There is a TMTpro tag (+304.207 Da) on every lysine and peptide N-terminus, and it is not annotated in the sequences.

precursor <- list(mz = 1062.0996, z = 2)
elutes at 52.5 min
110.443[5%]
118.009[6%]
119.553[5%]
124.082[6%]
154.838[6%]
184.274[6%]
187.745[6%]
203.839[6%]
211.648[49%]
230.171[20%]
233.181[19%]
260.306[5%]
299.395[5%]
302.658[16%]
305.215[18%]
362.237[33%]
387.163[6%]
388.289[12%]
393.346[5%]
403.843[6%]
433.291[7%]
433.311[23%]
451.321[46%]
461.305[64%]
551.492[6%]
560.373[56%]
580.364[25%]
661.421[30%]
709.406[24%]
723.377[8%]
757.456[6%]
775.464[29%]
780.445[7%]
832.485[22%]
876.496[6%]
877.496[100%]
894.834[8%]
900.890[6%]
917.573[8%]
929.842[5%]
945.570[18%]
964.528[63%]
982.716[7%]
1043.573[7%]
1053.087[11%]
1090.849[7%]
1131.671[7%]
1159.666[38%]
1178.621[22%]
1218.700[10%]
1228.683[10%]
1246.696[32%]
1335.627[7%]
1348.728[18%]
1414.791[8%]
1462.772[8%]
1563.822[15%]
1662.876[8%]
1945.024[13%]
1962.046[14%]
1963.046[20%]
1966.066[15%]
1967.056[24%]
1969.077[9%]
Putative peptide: GVVTNGLDVSPAEEK
Confidence: high, 99%
Mods: only the fixed ones
Formula: C80[13C]14H157N19[15N]4O31
Precursor error: +3.7 ppm
Matched intensity: 69%
Bond coverage: 13 of 14
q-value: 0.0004
Source protein: Neurofilament medium polypeptide (Nefm, P08553)
Protein positions: 760-774
Residues the ladder does not order: D8-V9
Peaks accounted for: 305.215 whole tag | 362.237 b(1) | 433.311 a(2) | 451.321 y(1) | 461.305 b(2) | 560.373 b(3) | 580.364 y(2) | 661.421 b(4) | 709.406 y(3) | 723.377 y(11)-NH3++ | 757.456 b(5)-H2O | 775.464 b(5) | 780.445 y(4) | 832.485 b(6) | 877.496 y(5) | 917.573 a(7) | 945.570 b(7) | 964.528 y(6) | 1043.573 b(8)-NH3 | 1053.087 precursor-H2O++ | 1131.671 a(9) | 1159.666 b(9) | 1178.621 y(8) | 1218.700 a(10) | 1228.683 b(10)-H2O | 1246.696 b(10) | 1348.728 y(10) | 1414.791 b(12) | 1462.772 y(11) | 1563.822 y(12) | 1662.876 y(13)

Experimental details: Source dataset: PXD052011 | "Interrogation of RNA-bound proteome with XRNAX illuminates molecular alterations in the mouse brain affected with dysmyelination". The sample under study is from Mus musculus. Experimental condition: material: whole brain. Proteolytic enzyme: trypsin. The instrument was Q Exactive HF-X, and the fragmentation method was HCD.